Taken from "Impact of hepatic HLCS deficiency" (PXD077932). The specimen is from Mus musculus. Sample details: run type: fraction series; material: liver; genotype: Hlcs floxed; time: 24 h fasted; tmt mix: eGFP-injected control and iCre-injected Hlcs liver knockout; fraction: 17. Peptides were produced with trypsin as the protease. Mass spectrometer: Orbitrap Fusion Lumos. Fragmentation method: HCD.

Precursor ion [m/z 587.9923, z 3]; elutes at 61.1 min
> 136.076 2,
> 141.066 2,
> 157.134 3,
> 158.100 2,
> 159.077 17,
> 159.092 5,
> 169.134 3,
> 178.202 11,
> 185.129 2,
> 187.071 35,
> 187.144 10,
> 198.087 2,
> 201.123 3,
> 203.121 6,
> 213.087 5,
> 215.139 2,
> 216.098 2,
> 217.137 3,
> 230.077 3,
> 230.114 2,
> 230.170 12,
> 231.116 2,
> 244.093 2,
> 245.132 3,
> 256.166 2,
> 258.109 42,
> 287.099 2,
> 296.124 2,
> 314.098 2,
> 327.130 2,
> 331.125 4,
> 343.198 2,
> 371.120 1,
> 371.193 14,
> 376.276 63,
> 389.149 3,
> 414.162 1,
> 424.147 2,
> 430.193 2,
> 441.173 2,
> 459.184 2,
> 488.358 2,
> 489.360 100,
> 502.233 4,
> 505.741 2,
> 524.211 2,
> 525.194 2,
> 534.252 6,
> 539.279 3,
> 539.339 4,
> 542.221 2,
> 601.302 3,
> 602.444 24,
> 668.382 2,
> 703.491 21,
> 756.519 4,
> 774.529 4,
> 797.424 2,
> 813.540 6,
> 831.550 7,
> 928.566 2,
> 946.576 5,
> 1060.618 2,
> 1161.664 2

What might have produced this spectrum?
DAALMVTNDGATILK[TMT6plex]
Assignment confidence: 99%
Runners-up: none in contention

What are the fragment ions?
157.134 internal-AL-CO | 159.077 a2 | 185.129 internal-AL | 187.071 b2 | 187.144 internal-TI-CO | 198.087 internal-TN-H2O | 201.123 internal-VT | 203.121 internal-MV-CO | 215.139 internal-TI | 216.098 internal-TN | 217.137 internal-LM-CO | 230.077 internal-ND | 230.114 a3 | 230.170 whole tag | 231.116 internal-MV | 244.093 internal-DGA | 245.132 internal-LM | 256.166 internal-AAL | 258.109 b3 | 287.099 internal-NDG | 331.125 internal-TND | 343.198 a4 | 371.193 b4 | 376.276 y1 | 430.193 internal-VTND | 489.360 y2 | 502.233 b5 | 601.302 b6 | 602.444 y3 | 703.491 y4 | 756.519 y5-H2O | 774.529 y5 | 813.540 y6-H2O | 831.550 y6 | 928.566 y7-H2O | 946.576 y7 | 1060.618 y8 | 1161.664 y9

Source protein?
T-complex protein 1 subunit beta (Cct2, P80314), residues 58 to 72.

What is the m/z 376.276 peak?
Peak at m/z 376.276, assigned y1: the last residue (K), charge 1+.